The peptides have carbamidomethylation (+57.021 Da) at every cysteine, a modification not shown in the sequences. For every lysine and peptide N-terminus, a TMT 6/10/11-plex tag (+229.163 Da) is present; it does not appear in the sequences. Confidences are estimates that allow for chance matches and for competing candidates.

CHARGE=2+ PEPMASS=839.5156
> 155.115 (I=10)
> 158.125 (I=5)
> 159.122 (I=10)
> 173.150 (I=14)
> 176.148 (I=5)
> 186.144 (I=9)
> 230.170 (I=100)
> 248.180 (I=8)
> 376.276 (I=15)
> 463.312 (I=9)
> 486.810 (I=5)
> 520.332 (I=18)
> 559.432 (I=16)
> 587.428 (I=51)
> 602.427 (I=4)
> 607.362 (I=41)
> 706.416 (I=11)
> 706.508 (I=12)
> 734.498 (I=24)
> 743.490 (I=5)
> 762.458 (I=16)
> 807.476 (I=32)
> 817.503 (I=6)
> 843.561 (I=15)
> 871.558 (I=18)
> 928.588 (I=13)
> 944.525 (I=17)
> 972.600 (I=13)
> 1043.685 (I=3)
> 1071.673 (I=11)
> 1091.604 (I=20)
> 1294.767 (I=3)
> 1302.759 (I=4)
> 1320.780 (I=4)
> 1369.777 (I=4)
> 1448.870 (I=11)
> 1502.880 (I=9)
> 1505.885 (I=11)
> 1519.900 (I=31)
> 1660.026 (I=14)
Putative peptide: KFHTVSGSK
ID confidence: high, 99%
Alternatives: none close
Mods: only the fixed ones
Formula: C68[13C]12H131N16[15N]3O19
Backbone bonds with an ion: 8 of 8
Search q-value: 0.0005
Observed mass: 1677.017 Da
Order not shown by the fragments: none
Interpreted peaks: intact tag (230.17) | y1 (376.28) | y2 (463.31) | b4^2 (486.81) | y3 (520.33) | a1 (559.43) | b1 (587.43) | y4 (607.36) | a2 (706.51) | b2 (734.50) | y6 (807.48) | a3 (843.56) | b3 (871.56) | y7 (944.53) | b4 (972.60) | b5 (1071.67) | y8 (1091.60) | b8 (1302.76)

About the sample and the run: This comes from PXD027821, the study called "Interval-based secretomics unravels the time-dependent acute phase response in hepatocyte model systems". Species sampled: Homo sapiens. Recorded for this sample: material: secretome (cell culture supernatant). Proteins were cut into peptides with trypsin. Which instrument? Q Exactive.